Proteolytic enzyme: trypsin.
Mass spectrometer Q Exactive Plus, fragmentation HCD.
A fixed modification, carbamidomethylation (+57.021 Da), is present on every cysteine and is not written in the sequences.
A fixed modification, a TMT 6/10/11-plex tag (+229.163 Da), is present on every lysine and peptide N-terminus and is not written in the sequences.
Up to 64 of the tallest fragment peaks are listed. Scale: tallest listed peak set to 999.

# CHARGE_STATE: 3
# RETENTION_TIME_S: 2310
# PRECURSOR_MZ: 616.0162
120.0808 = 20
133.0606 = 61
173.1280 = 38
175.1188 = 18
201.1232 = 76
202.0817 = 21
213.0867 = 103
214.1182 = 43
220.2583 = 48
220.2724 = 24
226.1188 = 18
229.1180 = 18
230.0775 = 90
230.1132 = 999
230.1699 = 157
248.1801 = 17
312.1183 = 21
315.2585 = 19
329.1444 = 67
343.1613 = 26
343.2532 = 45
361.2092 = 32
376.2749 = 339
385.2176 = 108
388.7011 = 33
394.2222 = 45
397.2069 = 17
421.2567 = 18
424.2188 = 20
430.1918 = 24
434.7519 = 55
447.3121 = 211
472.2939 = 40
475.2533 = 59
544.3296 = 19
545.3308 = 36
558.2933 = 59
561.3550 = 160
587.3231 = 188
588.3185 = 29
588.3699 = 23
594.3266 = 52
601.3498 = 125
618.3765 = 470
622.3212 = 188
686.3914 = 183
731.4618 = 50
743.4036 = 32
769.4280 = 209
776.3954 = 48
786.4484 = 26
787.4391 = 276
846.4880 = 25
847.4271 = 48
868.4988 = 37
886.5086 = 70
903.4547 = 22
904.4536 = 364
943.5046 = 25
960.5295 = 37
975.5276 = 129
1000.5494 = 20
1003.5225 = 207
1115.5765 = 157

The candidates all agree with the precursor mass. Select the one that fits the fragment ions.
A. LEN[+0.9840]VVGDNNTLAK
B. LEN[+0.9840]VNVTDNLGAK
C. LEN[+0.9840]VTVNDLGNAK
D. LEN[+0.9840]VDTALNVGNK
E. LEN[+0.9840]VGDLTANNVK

C

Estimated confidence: 99%
Fragment annotation:
376.2749: y1
447.3121: y2
561.3550: y3
618.3765: y4
731.4618: y5
846.4880: y6
960.5295: y7
343.2532: b1
472.2939: b2
587.3231: b3
686.3914: b4
787.4391: b5
886.5086: b6
1000.5494: b7
1115.5765: b8
544.3296: y3-NH3
601.3498: y4-NH3
943.5046: y7-NH3
769.4280: b5-H2O
868.4988: b6-H2O
315.2585: a1
173.1280: int(VT-CO)
201.1232: int(VT)
202.0817: int(ND-CO)
214.1182: int(VN)
229.1180: int(DL)
230.0775: int(ND)
329.1444: int(VND)
343.1613: int(NDL)
430.1918: int(TVND)
230.1699: whole tag